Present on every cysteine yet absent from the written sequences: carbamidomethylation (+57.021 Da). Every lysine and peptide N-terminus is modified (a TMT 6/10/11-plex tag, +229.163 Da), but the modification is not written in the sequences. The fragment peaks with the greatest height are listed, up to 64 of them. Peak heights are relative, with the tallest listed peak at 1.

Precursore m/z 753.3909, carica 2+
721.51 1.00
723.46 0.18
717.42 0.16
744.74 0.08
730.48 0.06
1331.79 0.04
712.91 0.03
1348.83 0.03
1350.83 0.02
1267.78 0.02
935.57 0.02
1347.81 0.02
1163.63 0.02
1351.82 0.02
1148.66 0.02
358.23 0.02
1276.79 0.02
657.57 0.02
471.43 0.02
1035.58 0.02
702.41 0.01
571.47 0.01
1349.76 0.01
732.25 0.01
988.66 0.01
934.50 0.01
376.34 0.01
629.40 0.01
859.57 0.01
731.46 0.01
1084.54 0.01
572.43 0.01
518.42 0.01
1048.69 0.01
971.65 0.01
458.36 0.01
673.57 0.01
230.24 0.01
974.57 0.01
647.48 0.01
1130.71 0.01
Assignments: 1331.79 is b9+, 744.74 is precursor-H2O++
Candidate: QLWM(+15.99)GLQNDR, fairly high, 90%
Mods: oxidation on M4 | Formula: C62[13C]4H105N18[15N]O19S | Monoisotopic mass: 1504.7659 Da | Cleavages seen: 1 of 9 | Protein: Autophagy protein 5 (ATG5, Q9H1Y0) | Residues: 152-161 | Measured neutral mass: 1504.767 Da | Order not fixed by the main ion series: Q1-D9

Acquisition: The origin of the sample is Homo sapiens. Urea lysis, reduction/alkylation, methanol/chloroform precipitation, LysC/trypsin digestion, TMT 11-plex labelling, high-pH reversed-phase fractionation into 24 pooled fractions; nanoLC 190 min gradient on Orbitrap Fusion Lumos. The sample: run type: fraction series; strain: Jurkat; material: cells; health: T-cell acute lymphoblastic leukemia cell line; time: 4 hours; tmt channels: vehicle (DMSO) x3, ALV1 1 µM, ALV2 1 µM; fraction: 18. Digest: trypsin. The mass spectrometer used was Orbitrap Fusion Lumos, with CID as the fragmentation method. The fragment scans are low resolution (about ±0.5 m/z).